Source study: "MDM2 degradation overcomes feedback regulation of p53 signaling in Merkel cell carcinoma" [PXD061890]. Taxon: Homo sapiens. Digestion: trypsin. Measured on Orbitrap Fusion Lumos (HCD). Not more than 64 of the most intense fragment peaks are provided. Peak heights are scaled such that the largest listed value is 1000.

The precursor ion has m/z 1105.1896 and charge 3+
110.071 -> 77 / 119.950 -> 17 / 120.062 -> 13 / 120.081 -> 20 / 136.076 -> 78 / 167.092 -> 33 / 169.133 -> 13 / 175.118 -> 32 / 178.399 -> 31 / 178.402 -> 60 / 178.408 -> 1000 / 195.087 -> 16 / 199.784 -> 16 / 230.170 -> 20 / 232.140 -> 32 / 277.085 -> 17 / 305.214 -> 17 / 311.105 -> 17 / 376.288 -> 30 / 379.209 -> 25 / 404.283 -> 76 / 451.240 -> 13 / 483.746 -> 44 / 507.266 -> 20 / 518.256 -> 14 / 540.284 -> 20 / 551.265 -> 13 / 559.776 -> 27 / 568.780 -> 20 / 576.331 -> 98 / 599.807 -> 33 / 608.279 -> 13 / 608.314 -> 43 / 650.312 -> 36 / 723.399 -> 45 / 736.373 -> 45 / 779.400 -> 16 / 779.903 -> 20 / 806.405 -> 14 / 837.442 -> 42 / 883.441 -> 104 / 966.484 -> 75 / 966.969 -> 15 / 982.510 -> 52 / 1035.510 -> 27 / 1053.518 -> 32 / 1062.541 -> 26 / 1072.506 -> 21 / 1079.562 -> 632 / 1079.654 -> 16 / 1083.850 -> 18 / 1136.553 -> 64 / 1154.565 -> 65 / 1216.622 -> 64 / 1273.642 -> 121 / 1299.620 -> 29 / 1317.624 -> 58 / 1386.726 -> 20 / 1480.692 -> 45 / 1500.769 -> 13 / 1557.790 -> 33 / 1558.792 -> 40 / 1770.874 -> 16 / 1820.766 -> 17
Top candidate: [TMTpro]-VGDFNESTYYM[Oxidation]EGNLGHPVFQTQFGR - 0.99
Formula: C142[13C]7H214N36[15N]2O46S
Theoretical neutral mass: 3312.5471 Da
Intensity explained: 62%
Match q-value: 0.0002
Protein match: Beta-ureidopropionase (UPB1, Q9UBR1)
Protein positions: 202-227
Precursor neutral mass: 3312.547 Da
Residues whose order the peaks leave open: G2-D3, M11-E12
Peaks accounted for: imm. H at 110.071, imm. F at 120.081, imm. Y at 136.076, internal GH-28 at 167.092, y1 at 175.118, internal GH at 195.087, y2 at 232.140, internal M[Oxidation]E at 277.085, cleaved tag at 305.214, internal YM[Oxidation] at 311.105, a1 at 376.288, y3 at 379.209, b1 at 404.283, y4 at 507.266, y9^2 at 540.284, b3 at 576.331, y10-18^2 at 599.807, y5 at 608.314, b4 at 723.399, y6 at 736.373, y14^2 at 779.400, y14^2 iso1 at 779.903, b5 at 837.442, y7 at 883.441, b6 at 966.484, y8 at 982.510, b7-18 at 1035.510, b7 at 1053.518, y9-17 at 1062.541, y9 at 1079.562, precursor-64^3 at 1083.850, b8-18 at 1136.553, b8 at 1154.565, y10 at 1216.622, y11 at 1273.642, b9-18 at 1299.620, b9 at 1317.624, y12 at 1386.726, b10 at 1480.692, y13 at 1500.769, y14 at 1557.790, y14 iso1 at 1558.792